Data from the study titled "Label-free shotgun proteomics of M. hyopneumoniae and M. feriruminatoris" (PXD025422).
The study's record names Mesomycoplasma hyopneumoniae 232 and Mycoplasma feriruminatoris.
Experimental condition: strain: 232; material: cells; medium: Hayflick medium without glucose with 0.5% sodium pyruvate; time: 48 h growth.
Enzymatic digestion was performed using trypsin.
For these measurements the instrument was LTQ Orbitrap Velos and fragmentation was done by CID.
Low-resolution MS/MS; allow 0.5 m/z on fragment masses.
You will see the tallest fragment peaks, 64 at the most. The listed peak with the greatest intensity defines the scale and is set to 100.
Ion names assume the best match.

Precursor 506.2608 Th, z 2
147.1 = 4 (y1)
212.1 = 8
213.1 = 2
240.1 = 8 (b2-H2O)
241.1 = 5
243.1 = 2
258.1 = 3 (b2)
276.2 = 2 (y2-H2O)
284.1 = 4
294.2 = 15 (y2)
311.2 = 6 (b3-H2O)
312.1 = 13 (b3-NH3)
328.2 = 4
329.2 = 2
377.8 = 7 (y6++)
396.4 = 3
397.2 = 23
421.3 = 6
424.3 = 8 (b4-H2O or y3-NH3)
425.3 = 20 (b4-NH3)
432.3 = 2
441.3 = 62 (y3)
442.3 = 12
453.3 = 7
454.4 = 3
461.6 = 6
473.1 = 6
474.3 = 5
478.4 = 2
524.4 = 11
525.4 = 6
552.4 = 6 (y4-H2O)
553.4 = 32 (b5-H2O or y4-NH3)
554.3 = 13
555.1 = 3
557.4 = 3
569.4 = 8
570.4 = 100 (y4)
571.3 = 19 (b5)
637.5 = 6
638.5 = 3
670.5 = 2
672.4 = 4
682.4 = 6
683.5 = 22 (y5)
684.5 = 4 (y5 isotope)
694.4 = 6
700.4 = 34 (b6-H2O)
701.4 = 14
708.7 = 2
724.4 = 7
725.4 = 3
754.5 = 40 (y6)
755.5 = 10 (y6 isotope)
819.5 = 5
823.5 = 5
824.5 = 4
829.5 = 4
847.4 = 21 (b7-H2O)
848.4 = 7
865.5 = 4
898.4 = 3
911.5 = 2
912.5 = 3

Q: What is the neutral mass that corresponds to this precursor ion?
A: With 1.00728 as the proton mass, (m/z − 1.00728) × 2 = 1010.507 Da.

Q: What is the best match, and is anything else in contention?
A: QEALEFFK, secure, 99%

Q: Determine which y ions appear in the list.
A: y1, y2, y3, y4, y5 and y6.

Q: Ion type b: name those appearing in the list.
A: b2 and b5.